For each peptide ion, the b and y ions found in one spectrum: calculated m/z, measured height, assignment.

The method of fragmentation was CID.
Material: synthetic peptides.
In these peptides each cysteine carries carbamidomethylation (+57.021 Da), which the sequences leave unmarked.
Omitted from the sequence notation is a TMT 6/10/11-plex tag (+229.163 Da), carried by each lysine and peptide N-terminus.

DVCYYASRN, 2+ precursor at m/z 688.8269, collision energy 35
345.197; I=380 b1 | 376.194; I=20 y3 | 444.266; I=130 b2 | 447.231; I=60 y4 | 604.296; I=250 b3
610.294; I=110 y5 | 622.800; I=999 b8^2 | 767.360; I=500 b4 | 773.358; I=130 y6 | 930.423; I=500 b5
933.388; I=260 y7 | 1001.460; I=490 b6 | 1032.457; I=420 y8 | 1088.492; I=170 b7

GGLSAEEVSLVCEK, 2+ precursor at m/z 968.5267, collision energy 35
287.192; I=30 b1 | 344.213; I=110 b2 | 376.276; I=290 y1 | 457.297; I=230 b3 | 505.318; I=180 y2
544.329; I=280 b4 | 615.366; I=190 b5 | 665.349; I=869 y3 | 744.409; I=460 b6 | 764.417; I=500 y4
796.924; I=20 y12^2 | 873.452; I=999 b7 | 877.501; I=310 y5 | 972.520; I=220 b8 | 1059.552; I=330 b9
1063.602; I=480 y7 | 1172.636; I=270 b10 | 1192.645; I=310 y8 | 1271.704; I=529 b11 | 1321.687; I=240 y9
1392.724; I=190 y10 | 1431.735; I=100 b12 | 1479.756; I=270 y11 | 1560.778; I=170 b13 | 1592.840; I=30 y12
1649.862; I=50 y13

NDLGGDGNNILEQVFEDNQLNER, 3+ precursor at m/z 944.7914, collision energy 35
304.162; I=86 y2 | 344.213; I=29 b1 | 387.199; I=29 y6^2 | 418.204; I=342 y3 | 459.240; I=114 b2
531.289; I=371 y4 | 572.324; I=228 b3 | 582.768; I=57 y9^2 | 629.346; I=143 b4 | 632.302; I=57 y10^2
659.347; I=228 y5 | 686.367; I=114 b5 | 696.331; I=114 y11^2 | 760.852; I=86 y12^2 | 773.390; I=485 y6
801.394; I=257 b6 | 817.394; I=171 y13^2 | 858.415; I=171 b7 | 873.936; I=86 y14^2 | 888.417; I=713 y7
930.958; I=114 y15^2 | 972.458; I=171 b8 | 987.979; I=57 y16^2 | 1016.490; I=57 y17^2 | 1017.460; I=656 y8
1074.004; I=29 y18^2 | 1086.501; I=285 b9 | 1102.514; I=57 y19^2 | 1131.025; I=143 y20^2 | 1164.528; I=999 y9
1187.567; I=29 y21^2 | 1199.585; I=913 b10 | 1245.081; I=57 y22^2 | 1263.596; I=171 y10 | 1312.669; I=314 b11
1391.655; I=86 y11 | 1441.712; I=171 b12 | 1520.698; I=29 y12 | 1569.771; I=57 b13 | 1633.782; I=29 y13
1668.839; I=114 b14

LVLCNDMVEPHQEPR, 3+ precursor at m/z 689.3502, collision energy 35
272.172; I=444 y2 | 333.670; I=74 y5^2 | 343.254; I=74 b1 | 382.196; I=444 y6^2 | 401.214; I=74 y3
442.323; I=148 b2 | 446.717; I=111 y7^2 | 496.251; I=111 y8^2 | 529.273; I=185 y4 | 555.407; I=259 b3
561.772; I=333 y9^2 | 619.285; I=74 y10^2 | 666.332; I=74 y5 | 676.307; I=148 y11^2 | 715.437; I=185 b4
756.322; I=37 y12^2 | 763.385; I=814 y6 | 769.389; I=148 b11^2 | 829.480; I=37 b5 | 833.418; I=74 b12^2
862.398; I=111 y14^2 | 892.427; I=444 y7 | 897.939; I=999 b13^2 | 944.507; I=518 b6 | 946.466; I=296 b14^2
991.496; I=148 y8 | 1075.548; I=222 b7 | 1174.616; I=111 b8 | 1303.659; I=222 b9